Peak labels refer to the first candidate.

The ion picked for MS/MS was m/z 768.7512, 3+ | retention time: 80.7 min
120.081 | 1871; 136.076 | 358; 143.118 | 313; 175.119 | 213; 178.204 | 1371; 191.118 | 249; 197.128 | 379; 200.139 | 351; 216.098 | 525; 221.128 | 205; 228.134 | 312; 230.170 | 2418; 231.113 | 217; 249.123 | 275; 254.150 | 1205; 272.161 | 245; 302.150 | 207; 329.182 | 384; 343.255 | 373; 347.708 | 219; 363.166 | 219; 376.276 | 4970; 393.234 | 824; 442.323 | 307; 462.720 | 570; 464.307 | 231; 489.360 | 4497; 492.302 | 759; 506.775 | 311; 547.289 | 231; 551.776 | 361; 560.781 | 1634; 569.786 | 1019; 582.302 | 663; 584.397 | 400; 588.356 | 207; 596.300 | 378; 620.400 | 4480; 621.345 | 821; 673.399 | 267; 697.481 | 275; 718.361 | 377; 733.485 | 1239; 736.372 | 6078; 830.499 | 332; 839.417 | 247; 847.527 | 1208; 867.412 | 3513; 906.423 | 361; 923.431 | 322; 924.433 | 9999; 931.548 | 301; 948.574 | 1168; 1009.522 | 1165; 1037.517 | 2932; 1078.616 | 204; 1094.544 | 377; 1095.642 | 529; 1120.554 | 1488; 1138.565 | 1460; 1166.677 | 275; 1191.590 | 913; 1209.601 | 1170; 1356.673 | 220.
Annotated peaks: 376.276 (y1), 489.360 (y2), 620.400 (y3), 733.485 (y4), 847.527 (y5), 948.574 (y6), 1095.642 (y7), 1166.677 (y8), 393.234 (b1), 492.302 (b2), 621.345 (b3), 736.372 (b4), 867.412 (b5), 924.433 (b6), 1037.517 (b7), 1138.565 (b8), 1209.601 (b9), 1356.673 (b10), 830.499 (y5-NH3), 931.548 (y6-NH3), 1078.616 (y7-NH3), 718.361 (b4-H2O), 906.423 (b6-H2O), 1120.554 (b8-H2O), 1191.590 (b9-H2O), 464.307 (a2), 839.417 (a5), 1009.522 (a7), 200.139 (int NL-CO), 216.098 (int TN), 221.128 (int FT-CO), 228.134 (int NL), 231.113 (int FT-H2O), 249.123 (int FT), 254.150 (int GLT-H2O), 272.161 (int GLT), 329.182 (int TNL), 363.166 (int FTN), 120.081 (F immonium), 136.076 (Y immonium), 230.170 (intact tag)
Proposed sequence: (+229.16)-YVEDMGLTAFTNLMIK(+229.16)
How sure: secure
Elemental formula: C99[13C]8H172N20[15N]2O29S2; Error: +0.3 ppm; Share of listed intensity explained: 85%; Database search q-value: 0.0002; Source protein: Murinoglobulin-1 (Mug1, P28665); Residues: 660-675; Observed mass: 2303.232 Da; Stretches of unproven order: none

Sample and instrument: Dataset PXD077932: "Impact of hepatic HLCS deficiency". Material from Mus musculus was analysed. The sample: run type: fraction series; material: liver; genotype: Hlcs floxed; time: 24 h fasted; tmt mix: eGFP-injected control and iCre-injected Hlcs liver knockout; fraction: 12. The peptides come from proteins digested with trypsin. Run on Orbitrap Fusion Lumos, fragmented with HCD.